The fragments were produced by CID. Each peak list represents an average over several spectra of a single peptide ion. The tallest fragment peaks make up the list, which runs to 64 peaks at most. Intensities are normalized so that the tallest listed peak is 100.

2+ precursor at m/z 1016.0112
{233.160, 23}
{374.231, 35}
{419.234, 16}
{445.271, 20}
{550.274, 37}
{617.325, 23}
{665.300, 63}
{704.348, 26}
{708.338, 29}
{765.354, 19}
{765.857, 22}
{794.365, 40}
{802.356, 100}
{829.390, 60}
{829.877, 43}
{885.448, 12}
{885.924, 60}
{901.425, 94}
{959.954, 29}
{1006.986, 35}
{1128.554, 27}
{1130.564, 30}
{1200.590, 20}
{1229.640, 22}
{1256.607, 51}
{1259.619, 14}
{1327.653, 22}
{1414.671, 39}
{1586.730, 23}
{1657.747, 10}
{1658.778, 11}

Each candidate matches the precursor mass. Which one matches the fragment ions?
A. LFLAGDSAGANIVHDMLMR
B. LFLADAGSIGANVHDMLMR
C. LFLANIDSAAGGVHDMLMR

Result: A, LFLAGDSAGANIVHDMLMR. Compare the matched b and y ions: 20 for A, 14 for B and 13 for C.

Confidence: 99%
Labelled peaks: a2 233.160, b3 374.231, y3 419.234, b4 445.271, y4 550.274, b6 617.325, y5 665.300, b7 704.348, y14^2 765.354, y14^2 M+1 765.857, y6 802.356, y16^2 829.390, b10-18 885.448, y17^2 885.924, y7 901.425, precursor-18^2 1006.986, y9 1128.554, b12 1130.564, b13 1229.640, y11 1256.607, y12 1327.653, y13 1414.671, y15 1586.730, y16 1657.747